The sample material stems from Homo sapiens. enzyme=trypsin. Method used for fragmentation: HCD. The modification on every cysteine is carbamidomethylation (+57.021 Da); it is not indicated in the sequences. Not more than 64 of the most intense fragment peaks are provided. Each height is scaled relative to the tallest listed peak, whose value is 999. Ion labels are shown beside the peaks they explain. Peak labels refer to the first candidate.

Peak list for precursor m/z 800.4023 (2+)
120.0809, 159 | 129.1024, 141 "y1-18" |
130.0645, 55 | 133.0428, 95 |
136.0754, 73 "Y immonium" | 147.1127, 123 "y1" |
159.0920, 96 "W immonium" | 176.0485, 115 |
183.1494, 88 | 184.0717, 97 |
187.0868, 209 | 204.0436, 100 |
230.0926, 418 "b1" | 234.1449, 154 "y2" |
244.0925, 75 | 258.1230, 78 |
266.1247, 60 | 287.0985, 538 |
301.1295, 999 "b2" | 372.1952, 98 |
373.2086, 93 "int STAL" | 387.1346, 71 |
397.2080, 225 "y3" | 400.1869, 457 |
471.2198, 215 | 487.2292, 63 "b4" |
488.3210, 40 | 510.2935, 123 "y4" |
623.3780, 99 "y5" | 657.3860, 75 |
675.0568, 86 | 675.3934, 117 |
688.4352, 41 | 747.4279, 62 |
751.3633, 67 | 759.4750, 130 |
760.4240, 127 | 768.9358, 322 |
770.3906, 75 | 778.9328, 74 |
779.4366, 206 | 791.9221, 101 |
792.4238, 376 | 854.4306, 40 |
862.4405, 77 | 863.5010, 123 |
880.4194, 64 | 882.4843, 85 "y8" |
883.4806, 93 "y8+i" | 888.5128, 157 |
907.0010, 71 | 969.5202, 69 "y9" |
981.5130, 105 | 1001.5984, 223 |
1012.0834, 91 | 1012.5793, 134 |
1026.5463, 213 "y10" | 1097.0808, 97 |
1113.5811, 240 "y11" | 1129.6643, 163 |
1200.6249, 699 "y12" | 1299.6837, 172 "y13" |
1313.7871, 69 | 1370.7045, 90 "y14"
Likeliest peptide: (carb)-WAVSSGSSTALLYSK - 99%
Modifications: carbamylation on the N-terminus | Theoretical neutral mass: 1598.7940 Da | Share of listed intensity explained: 42% | Backbone bonds with an ion: 12 of 14 | Measured neutral mass: 1598.790 Da | Order not shown by the fragments: S8-A10